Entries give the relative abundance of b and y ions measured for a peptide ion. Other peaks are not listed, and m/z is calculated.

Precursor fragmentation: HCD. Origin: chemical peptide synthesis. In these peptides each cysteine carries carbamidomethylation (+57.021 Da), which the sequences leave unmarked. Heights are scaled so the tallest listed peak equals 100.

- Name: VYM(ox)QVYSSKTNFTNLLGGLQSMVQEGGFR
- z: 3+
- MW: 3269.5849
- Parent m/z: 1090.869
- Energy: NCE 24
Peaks
175.119 ... 11.1 y1
263.139 ... 3.7 b2
379.209 ... 7.4 y3
410.174 ... 14.8 b3
436.230 ... 29.6 y4
538.233 ... 22.2 b4
565.273 ... 22.2 y5
569.769 ... 3.7 y10++
637.301 ... 44.4 b5
683.333 ... 7.4 y13++
693.331 ... 44.4 y6
739.875 ... 11.1 y14++
783.369 ... 7.4 b13++
792.400 ... 44.4 y7
800.365 ... 18.5 b6
840.390 ... 18.5 b14++
887.397 ... 3.7 b7
896.932 ... 59.3 b15++
923.440 ... 25.9 y8
953.474 ... 14.8 b16++
977.496 ... 3.7 y18++
981.985 ... 7.4 b17++
1010.472 ... 81.5 y9
1067.038 ... 7.4 b19++
1131.067 ... 7.4 b20++
1138.531 ... 66.7 y10
1174.583 ... 7.4 b21++
1192.605 ... 7.4 y22++
1203.571 ... 3.7 b10
1236.121 ... 18.5 y23++
1251.615 ... 14.8 y11
1308.636 ... 29.6 y12
1317.653 ... 33.3 y24++
1365.658 ... 100.0 y13
1367.187 ... 7.4 y25++
1431.216 ... 7.4 y26++
1464.683 ... 7.4 b12
1478.742 ... 29.6 y14
1565.730 ... 3.7 b13
1591.826 ... 3.7 y15
1705.869 ... 3.7 y16
1792.857 ... 3.7 b15
END

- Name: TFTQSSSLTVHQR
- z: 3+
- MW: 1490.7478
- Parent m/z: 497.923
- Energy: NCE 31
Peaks
175.119 ... 23.0 y1
220.622 ... 18.0 y3++
249.123 ... 61.0 b2
270.156 ... 7.0 y4++
303.178 ... 30.0 y2
320.680 ... 16.0 y5++
350.171 ... 11.0 b3
377.222 ... 8.0 y6++
420.738 ... 14.0 y7++
440.236 ... 90.0 y3
464.254 ... 20.0 y8++
507.770 ... 65.0 y9++
539.305 ... 55.0 y4
571.799 ... 16.0 y10++
622.323 ... 71.0 y11++
640.353 ... 100.0 y5
695.857 ... 5.0 y12++
753.437 ... 32.0 y6
840.469 ... 46.0 y7
927.501 ... 32.0 y8
1014.533 ... 99.0 y9
END

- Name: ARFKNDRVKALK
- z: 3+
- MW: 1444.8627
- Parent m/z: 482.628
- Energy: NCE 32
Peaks
147.113 ... 43.7 y1
228.146 ... 4.2 b2
260.197 ... 8.5 y2
331.234 ... 4.2 y3
357.753 ... 7.0 y6++
444.744 ... 9.9 b7++
494.278 ... 2.8 b8++
558.325 ... 38.0 b9++
593.844 ... 74.7 b10++
609.870 ... 4.2 y10++
617.352 ... 2.8 b5
650.386 ... 100.0 b11++
732.379 ... 16.9 b6
943.568 ... 1.4 y8
END